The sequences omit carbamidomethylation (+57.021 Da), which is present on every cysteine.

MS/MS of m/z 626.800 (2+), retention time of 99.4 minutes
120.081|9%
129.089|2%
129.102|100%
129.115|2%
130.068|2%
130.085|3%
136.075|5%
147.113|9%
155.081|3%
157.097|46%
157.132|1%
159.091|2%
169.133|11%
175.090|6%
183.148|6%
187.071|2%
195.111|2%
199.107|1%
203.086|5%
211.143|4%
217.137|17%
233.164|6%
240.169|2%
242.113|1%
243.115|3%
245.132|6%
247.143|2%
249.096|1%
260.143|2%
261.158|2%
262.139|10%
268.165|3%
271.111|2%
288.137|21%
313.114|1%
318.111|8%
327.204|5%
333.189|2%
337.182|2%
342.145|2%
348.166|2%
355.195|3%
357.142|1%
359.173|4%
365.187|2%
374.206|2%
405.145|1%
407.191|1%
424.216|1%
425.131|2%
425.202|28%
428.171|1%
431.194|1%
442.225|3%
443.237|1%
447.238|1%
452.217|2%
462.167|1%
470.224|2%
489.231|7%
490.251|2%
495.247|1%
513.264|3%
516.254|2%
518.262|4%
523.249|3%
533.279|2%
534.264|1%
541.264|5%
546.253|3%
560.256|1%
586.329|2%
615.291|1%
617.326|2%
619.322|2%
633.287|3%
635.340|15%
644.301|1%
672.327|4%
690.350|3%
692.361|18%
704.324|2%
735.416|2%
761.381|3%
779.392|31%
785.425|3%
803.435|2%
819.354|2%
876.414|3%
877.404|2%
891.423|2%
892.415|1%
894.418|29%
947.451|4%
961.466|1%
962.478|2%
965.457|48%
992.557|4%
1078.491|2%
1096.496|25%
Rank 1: (+43.01)-IMADSGPIYDK
Probability correct: 0.70
Marked peaks:
129.102	a1
130.085	y1-NH3
136.075	imm Y
147.113	y1
155.081	GP internal
157.097	b1
175.090	MA-CO internal
183.148	PI-CO internal
187.071	AD internal
203.086	MA internal
211.143	PI internal
242.113	SGP internal
260.143	a2
262.139	y2
268.165	GPI internal
288.137	b2
318.111	MAD internal
355.195	SGPI internal
357.142	DSGP internal
359.173	b3
374.206	PIY internal
405.145	MADS internal
407.191	y3-H2O
425.202	y3
489.231	PIYD internal
617.326	y5-H2O
635.340	y5
692.361	y6
761.381	y7-H2O
779.392	y7
876.414	y8-H2O
894.418	y8
947.451	y9-H2O
965.457	y9
1078.491	y10-H2O
1096.496	y10

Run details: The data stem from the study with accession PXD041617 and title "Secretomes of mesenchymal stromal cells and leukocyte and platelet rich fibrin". The sample was prepared from Homo sapiens. Conditions of this sample: material: L-PRF conditioned medium; extract: conditioned medium, 3 kDa ultrafiltration. The peptides come from proteins digested with trypsin. Note that the data were acquired on LTQ Orbitrap Elite with HCD fragmentation.